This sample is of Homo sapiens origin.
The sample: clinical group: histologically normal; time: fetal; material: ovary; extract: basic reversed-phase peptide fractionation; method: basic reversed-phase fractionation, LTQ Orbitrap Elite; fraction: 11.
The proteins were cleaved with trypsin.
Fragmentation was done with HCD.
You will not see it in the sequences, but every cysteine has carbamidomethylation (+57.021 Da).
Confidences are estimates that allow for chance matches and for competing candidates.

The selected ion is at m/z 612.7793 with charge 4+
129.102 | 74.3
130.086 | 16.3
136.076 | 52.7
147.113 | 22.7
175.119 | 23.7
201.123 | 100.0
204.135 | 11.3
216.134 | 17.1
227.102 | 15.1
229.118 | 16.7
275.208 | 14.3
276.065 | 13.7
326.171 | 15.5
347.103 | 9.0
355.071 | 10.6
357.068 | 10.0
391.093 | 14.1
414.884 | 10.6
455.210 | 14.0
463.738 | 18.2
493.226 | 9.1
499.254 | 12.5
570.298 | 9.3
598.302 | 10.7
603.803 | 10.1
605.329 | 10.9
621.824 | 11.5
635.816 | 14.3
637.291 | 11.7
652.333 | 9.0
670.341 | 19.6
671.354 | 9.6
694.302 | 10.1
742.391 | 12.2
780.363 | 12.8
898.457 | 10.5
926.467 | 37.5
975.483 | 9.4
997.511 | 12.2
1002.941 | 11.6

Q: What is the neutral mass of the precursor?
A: From (m/z − 1.00728) × 4 we get 2447.088 Da.

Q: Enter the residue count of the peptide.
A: 21 residues long.

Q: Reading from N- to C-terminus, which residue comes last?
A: Lysine [K].

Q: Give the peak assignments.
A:
201.123 → a2
129.102 → y1-H2O
136.076 → imm(Y)
926.467 → y8
147.113 → y1
670.341 → b6
463.738 → y8(2+)
216.134 → SK internal
229.118 → b2
130.086 → y1-NH3
326.171 → PEV internal
227.102 → PE internal
275.208 → y2
391.093 → DCD internal
276.065 → DC internal
499.254 → y9(2+)
997.511 → y9
742.391 → y6
1002.941 → y17(2+)
605.329 → y5
898.457 → b8
694.302 → y12(2+)
652.333 → b6-H2O
347.103 → CDA internal

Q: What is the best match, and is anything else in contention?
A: DLSKPEVEYDCDAPSHNSEKK [99%]

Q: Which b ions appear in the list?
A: b2, b6 and b8.

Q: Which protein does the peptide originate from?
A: Transcription intermediary factor 1-alpha (TRIM24, O15164), residues 872 to 892.

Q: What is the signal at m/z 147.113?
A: The signal at m/z 147.113 is annotated y1: the last residue (K), charge 1+.

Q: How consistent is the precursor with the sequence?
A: theoretical_mz=612.7800; error=-1.2 ppm.